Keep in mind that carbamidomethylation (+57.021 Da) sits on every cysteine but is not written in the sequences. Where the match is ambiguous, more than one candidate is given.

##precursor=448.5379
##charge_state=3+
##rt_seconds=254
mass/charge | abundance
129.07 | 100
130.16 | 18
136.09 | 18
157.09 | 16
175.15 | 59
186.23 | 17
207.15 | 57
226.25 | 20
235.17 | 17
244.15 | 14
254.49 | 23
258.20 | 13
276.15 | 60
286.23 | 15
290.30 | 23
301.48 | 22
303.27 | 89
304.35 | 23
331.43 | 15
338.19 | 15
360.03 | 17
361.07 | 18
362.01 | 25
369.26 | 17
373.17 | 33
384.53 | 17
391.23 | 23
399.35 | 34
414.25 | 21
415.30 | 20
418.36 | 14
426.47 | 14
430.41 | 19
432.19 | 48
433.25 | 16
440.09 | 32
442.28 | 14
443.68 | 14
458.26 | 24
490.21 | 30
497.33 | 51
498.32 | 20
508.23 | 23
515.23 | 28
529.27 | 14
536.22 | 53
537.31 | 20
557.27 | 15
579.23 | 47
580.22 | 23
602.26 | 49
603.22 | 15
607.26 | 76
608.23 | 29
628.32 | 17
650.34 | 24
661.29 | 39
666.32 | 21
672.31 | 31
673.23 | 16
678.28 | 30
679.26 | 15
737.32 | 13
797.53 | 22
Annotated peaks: 136.09 Y immonium; 157.09 y1-18; 175.15 y1; 258.20 b2; 290.30 y4^2; 303.27 y2; 369.26 y6^2; 373.17 b3; 432.19 y3; 433.25 y3 iso1; 508.23 a4; 536.22 b4; 537.31 b4 iso1; 579.23 y4; 580.22 y4 iso1; 607.26 b5; 608.23 b5 iso1; 666.32 y5; 678.28 b6; 679.26 b6 iso1; 737.32 y6
Top candidate: TRDYAASM[Oxidation]EQR (99%)
Modified residues: oxidation on M8
Calculated monoisotopic mass: 1342.5936 Da
Error: -1.3 ppm
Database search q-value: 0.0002
Species: Escherichia coli
Observed mass: 1342.592 Da

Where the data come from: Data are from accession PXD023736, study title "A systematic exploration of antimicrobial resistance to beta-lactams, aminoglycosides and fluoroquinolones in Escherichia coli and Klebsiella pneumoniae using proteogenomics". Sample origin: Escherichia coli. The sample: material: cell pellet; medium: Mueller-Hinton II broth; time: overnight culture. Digested with trypsin. Measured on Orbitrap Fusion Lumos (HCD). The fragment scans are low resolution (about ±0.5 m/z).